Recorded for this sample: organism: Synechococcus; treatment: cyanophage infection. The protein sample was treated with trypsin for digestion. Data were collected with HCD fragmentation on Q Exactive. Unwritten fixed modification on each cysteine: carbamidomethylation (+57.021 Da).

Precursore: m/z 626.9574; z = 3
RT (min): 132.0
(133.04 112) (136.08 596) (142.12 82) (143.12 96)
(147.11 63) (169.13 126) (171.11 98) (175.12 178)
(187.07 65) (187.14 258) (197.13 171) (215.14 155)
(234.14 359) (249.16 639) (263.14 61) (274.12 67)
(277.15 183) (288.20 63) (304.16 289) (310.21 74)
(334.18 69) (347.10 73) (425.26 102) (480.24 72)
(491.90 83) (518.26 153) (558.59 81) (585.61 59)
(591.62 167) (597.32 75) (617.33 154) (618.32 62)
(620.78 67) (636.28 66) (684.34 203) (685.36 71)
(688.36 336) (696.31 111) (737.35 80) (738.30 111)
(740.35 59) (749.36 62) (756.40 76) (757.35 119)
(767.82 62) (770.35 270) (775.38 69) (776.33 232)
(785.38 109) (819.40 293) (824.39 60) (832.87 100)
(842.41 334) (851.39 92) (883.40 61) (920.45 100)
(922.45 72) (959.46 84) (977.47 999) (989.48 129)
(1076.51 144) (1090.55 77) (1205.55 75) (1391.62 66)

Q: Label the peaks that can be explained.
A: 175.12 -> y1, 288.20 -> y2, 425.26 -> y3, 684.34 -> y6, 785.38 -> y7, 842.41 -> y8, 989.48 -> y9, 1076.51 -> y10, 1205.55 -> y11, 1391.62 -> y13, 696.31 -> y13++, 776.33 -> y14++, 832.87 -> y15++, 883.40 -> y16++, 215.14 -> b2, 824.39 -> y8-H2O, 767.82 -> y14-NH3++, 197.13 -> b2-H2O, 310.21 -> b3-H2O, 187.14 -> a2, 347.10 -> CGE internal, 133.04 -> imm(C(cam))

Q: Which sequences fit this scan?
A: ITLCGEESFGTGSN(deam)HIR - 0.95